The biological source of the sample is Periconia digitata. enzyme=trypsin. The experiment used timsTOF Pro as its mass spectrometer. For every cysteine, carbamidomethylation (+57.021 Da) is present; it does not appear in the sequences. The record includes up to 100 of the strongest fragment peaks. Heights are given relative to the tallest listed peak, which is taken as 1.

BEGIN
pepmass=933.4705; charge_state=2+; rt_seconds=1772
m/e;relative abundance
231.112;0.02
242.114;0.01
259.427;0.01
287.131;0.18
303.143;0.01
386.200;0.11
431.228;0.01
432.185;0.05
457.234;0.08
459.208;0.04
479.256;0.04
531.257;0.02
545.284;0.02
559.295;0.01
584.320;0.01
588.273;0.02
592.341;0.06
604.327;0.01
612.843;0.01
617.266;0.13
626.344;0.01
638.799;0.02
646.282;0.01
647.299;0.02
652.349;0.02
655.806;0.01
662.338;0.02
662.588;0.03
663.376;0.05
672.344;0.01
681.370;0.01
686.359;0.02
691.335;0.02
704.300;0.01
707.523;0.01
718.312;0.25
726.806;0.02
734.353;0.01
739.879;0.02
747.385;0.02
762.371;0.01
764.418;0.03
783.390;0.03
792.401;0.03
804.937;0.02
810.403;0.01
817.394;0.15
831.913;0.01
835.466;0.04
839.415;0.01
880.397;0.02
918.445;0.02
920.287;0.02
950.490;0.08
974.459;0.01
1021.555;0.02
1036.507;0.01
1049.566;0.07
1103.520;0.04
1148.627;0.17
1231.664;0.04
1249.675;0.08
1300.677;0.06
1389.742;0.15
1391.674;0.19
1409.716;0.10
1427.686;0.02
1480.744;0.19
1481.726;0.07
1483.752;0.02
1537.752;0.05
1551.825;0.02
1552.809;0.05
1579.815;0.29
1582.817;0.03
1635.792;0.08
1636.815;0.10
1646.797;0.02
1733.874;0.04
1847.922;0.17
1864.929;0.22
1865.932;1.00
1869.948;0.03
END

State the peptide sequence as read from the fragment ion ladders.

The precursor ion at m/z 933.4705 carries charge 2+, so its neutral mass is 1864.926 Da.

Start at 19.018 (water plus a proton) and follow the y series from the C-terminus:
y ion 287.131: +268.113 = a gap that may be H + M (this step gives no order)
y ion 386.200: +99.069 = V
y ion 457.234: +71.034 = A
y ion 617.266: +160.032 = C(+57.02)
y ion 718.312: +101.046 = T
y ion 817.394: +99.082 = V
Between the last y ion and the whole peptide (MH+): 1048.54 = residues not identified by this step

Starting from a proton (1.007), the b series reads from the N-terminus:
b ion 479.256: +478.249 = residues not identified by this step
b ion 592.341: +113.085 = L/I
b ion 663.376: +71.035 = A
b ion 764.418: +101.042 = T
b ion 835.466: +71.048 = A
b ion 950.490: +115.024 = D
b ion 1049.566: +99.076 = V
b ion 1148.627: +99.061 = V
b ion 1249.675: +101.048 = T
b ion 1409.716: +160.041 = C(+57.02)
b ion 1480.744: +71.028 = A
b ion 1579.815: +99.071 = V
b ion 1733.874: +154.059 = a gap that may be G + P (this step gives no order)
Subtracting water and the last b ion from MH+: 114.05 = N

So far the sequence reads {478.249}LATADVVTCAV{154.059}N, with masses in place of the unread parts. Any L could be I.

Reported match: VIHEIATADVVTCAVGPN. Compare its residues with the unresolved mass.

478.249: VIHE, 478.254 by calculation
154.059: GP, 154.074 by calculation
The whole peptide comes to 1864.935 Da, against 1864.926 measured.

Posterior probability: 99%
Ions assigned: precursor = 1865.932; b15 = 1579.815; y7 = 718.312; b13-H2O = 1391.674; b14 = 1480.744; y3 = 287.131; b11 = 1148.627; y8 = 817.394; y6 = 617.266; y4 = 386.200; b13 = 1409.716; b16 = 1636.815; y16-H2O = 1635.792; b9 = 950.490; b12 = 1249.675; y5 = 457.234; b10 = 1049.566; b5 = 592.341; b6 = 663.376; internal-VTCA = 432.185; b17 = 1733.874; b4 = 479.256; b8 = 835.466; b12-H2O = 1231.664; b7 = 764.418; a10 = 1021.555